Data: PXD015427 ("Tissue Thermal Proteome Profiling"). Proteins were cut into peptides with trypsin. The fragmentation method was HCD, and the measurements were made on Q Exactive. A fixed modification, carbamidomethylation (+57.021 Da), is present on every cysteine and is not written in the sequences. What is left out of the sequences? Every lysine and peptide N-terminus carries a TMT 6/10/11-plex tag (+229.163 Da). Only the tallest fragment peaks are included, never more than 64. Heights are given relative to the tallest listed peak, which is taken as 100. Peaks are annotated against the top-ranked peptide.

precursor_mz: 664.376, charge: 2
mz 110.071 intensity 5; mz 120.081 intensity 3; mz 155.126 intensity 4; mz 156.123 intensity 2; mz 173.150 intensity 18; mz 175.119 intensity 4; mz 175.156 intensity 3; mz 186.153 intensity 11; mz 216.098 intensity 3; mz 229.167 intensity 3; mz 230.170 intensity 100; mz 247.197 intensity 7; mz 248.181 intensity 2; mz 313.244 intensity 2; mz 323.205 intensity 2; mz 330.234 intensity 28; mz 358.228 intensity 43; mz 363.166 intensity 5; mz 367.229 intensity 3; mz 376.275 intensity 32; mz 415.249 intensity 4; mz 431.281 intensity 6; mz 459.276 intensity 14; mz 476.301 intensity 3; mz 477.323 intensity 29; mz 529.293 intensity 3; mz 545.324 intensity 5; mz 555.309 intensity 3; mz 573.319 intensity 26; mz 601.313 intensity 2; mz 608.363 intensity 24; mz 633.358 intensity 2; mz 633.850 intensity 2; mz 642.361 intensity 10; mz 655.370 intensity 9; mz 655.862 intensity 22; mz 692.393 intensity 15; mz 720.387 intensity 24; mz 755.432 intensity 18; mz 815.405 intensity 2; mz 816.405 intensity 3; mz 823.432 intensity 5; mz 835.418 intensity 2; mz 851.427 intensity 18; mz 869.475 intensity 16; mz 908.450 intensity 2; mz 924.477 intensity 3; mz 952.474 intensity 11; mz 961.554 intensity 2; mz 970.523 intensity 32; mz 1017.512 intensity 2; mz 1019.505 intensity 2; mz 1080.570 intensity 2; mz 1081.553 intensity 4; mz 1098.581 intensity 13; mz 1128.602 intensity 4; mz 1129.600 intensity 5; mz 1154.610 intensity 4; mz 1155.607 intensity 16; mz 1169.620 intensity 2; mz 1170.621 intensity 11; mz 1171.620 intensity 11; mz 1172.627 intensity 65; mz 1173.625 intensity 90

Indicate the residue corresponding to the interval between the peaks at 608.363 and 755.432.
Difference 147.069, in line with phenylalanine (F) (residue mass 147.068).

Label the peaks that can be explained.
- y1, 376.275
- y2, 477.323
- y3, 608.363
- y4, 755.432
- y5, 869.475
- y6, 970.523
- b1, 358.228
- b2, 459.276
- b3, 573.319
- b4, 720.387
- b5, 851.427
- b6, 952.474
- b3-H2O, 555.309
- a1, 330.234
- a2, 431.281
- a3, 545.324
- a4, 692.393
- a5, 823.432
- a6, 924.477
- parent-H2O++, 655.370
- parent-NH3++, 655.862
- int(TN), 216.098
- int(TNF), 363.166
- immonium F, 120.081
- intact tag, 230.170

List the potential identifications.
1. QTNFMTK (confidence 99%)

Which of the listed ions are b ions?
b1, b2, b3, b4, b5 and b6.